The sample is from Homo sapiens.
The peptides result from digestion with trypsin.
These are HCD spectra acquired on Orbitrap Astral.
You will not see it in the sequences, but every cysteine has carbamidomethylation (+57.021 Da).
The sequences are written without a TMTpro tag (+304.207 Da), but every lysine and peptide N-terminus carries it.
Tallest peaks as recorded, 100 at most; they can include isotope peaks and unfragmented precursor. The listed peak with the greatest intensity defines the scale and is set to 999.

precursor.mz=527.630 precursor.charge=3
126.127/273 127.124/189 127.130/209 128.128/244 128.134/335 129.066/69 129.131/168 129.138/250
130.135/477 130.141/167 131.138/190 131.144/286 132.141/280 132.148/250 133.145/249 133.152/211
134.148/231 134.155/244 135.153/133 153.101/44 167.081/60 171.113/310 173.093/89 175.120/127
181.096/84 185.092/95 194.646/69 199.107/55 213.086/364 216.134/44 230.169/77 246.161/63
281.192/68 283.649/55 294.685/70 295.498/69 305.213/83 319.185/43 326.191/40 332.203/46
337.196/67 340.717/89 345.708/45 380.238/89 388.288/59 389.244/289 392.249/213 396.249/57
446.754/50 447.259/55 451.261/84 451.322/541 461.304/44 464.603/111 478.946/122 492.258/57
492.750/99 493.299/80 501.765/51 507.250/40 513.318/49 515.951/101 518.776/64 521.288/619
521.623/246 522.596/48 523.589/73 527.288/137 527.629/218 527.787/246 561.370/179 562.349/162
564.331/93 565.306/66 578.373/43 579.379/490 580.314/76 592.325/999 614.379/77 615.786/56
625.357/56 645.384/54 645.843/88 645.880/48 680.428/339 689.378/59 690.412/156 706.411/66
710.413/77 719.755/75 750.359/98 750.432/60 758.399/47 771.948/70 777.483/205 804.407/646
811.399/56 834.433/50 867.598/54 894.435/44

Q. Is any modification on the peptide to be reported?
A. The answer is no.

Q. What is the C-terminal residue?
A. K (lysine).

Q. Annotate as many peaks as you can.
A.
451.32  y1
579.38  y2
680.43  y3
340.72  y3 2+
777.48  y4
389.24  y4 2+
446.75  y5 2+
392.25  b1
521.29  b2
592.33  b3
689.38  b4
804.41  b5
561.37  y2-H2O
562.35  y2-NH3
332.20  y3-NH3 2+
380.24  y4-H2O 2+
493.30  a2
564.33  a3
527.63  precursor 3+
171.11  internal-PT-CO
181.10  internal-PT-H2O
185.09  internal-PD-CO
199.11  internal-PT
213.09  internal-PD
305.21  tag ion
126.13  tag reporter
127.12  tag reporter
127.13  tag reporter
128.13  tag reporter
128.13  tag reporter
129.13  tag reporter
129.14  tag reporter
130.14  tag reporter
130.14  tag reporter
131.14  tag reporter
131.14  tag reporter
132.14  tag reporter
132.15  tag reporter
133.15  tag reporter
133.15  tag reporter
134.15  tag reporter
134.16  tag reporter
135.15  tag reporter
447.26  y5 2+ isotope

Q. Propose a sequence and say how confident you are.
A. SEAPDPTQK [99%]

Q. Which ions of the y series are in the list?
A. y1, y2, y3, y4 and y5.

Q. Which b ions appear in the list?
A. b1, b2, b3, b4 and b5.

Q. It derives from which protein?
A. Isoform 3 of Mitogen-activated protein kinase kinase kinase kinase 4 (MAP4K4, O95819-3), residues 678 to 686 (other genes whose proteins hold it: 1).